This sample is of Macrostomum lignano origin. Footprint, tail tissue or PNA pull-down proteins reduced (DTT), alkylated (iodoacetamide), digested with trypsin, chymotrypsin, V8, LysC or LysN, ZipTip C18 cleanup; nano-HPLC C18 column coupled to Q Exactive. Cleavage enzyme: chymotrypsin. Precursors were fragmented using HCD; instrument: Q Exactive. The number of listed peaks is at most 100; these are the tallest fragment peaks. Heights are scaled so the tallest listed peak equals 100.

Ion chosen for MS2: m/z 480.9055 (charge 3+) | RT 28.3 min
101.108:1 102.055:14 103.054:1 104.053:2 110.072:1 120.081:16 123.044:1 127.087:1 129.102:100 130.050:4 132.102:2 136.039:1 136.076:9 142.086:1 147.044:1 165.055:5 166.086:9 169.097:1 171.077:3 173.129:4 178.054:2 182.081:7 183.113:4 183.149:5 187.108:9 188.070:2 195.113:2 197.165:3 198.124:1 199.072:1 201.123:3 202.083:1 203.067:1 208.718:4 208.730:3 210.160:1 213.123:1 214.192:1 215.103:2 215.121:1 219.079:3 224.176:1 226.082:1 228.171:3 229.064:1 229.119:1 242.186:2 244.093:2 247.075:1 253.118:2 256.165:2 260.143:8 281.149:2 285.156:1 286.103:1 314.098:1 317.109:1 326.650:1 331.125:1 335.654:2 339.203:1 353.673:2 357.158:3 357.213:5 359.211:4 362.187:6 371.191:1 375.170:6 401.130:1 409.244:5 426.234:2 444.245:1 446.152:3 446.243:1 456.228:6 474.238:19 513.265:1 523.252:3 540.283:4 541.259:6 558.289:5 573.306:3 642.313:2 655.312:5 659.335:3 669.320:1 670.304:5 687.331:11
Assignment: KIDSNEVDMKVY
Probability correct: 99%
Other contenders: none
PTMs: none | Molecular formula: C62H101N15O22S | Calculated mass: 1439.6966 Da | Intensity explained: 34% | Backbone bonds with an ion: 10 of 11 | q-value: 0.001 | Residues the ladder does not order: K1-I2
Identified fragments: y1 +Y (182.081), y2 +V (281.149), y3 +K (409.244), y4 +M (540.283), y5 +D (655.312), b2 +KI (242.186), b3 +D (357.213), b4 +S (444.245), b5 +N (558.289), b6 +E (687.331), b2-H2O (224.176), b3-H2O (339.203), b4-H2O (426.234), b5-NH3 (541.259), b6-H2O (669.320), b6-NH3 (670.304), b6-NH3++ (335.654), a1 (101.108), a2 (214.192), a6 (659.335), internal DSN (317.109), internal SNE (331.125), internal MKV (359.211), internal DMK (375.170), internal DSNE (446.152), internal VDMK (474.238), imm. E (102.055), imm. M (104.053), imm. Y (136.076)